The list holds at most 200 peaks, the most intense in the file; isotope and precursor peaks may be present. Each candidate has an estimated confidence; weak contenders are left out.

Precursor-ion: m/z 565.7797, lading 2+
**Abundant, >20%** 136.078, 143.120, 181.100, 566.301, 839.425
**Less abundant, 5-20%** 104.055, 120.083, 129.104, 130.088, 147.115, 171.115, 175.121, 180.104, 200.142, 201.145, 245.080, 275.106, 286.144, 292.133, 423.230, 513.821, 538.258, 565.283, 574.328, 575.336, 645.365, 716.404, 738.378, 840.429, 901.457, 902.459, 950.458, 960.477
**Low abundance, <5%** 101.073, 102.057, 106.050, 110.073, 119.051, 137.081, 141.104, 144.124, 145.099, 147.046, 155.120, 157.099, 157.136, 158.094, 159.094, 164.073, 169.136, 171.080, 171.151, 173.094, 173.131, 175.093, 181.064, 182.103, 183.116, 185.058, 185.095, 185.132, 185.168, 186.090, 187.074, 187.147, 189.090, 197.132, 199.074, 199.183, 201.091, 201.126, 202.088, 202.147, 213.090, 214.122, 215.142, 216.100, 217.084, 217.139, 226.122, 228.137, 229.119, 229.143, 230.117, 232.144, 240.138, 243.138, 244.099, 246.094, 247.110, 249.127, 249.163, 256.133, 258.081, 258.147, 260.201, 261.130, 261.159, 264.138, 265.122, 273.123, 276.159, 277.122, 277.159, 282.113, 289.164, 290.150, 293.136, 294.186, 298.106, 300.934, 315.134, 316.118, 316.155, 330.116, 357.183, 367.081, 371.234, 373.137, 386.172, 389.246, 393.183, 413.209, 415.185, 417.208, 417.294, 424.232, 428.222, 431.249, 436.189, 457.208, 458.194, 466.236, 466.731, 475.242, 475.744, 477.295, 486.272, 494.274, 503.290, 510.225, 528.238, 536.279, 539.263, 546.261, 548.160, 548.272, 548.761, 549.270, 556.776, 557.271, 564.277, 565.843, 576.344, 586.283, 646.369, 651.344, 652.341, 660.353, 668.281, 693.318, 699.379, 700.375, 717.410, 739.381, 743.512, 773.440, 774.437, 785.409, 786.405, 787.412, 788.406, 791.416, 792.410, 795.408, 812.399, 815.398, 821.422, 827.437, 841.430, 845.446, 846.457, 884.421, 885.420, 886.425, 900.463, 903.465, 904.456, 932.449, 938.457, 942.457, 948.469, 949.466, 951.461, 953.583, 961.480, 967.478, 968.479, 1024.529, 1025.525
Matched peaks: 147.115 y1, 276.159 y2, 423.230 y3, 538.258 y4, 651.344 y5, 738.378 y6, 839.425 y7, 967.478 y8, 292.133 b2, 393.183 b3, 129.104 y1-H2O, 130.088 y1-NH3, 258.147 y2-H2O, 821.422 y7-H2O, 950.458 y8-NH3, 475.242 y8-H2O++, 275.106 b2-NH3, 264.138 a2, 556.776 prec-H2O++, 557.271 prec-NH3++, 316.155 internal SLD, 101.073 immonium Q, 102.057 immonium E, 120.083 immonium F, 136.078 immonium Y, 137.081 immonium Y isotope, 293.136 b2 isotope, 424.232 y3 isotope, 475.744 y8-H2O++ isotope, 539.263 y4 isotope, 739.381 y6 isotope, 840.429 y7 isotope, 841.430 y7 2nd isotope, 951.461 y8-NH3 isotope, 968.479 y8 isotope
ID: YQTSLDFEK - 70%; YQTSIDFEK - 25%
Mass alone cannot separate the I and L versions.

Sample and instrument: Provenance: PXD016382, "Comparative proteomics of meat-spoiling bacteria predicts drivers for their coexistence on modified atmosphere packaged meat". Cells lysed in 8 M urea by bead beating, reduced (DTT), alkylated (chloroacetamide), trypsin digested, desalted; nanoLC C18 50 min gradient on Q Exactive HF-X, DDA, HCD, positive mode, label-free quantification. Sample conditions: material: bacterial cells; medium: meat simulation medium; time: exponential growth phase. The digesting enzyme was trypsin. Tandem mass spectra were obtained on Q Exactive HF-X by means of HCD fragmentation.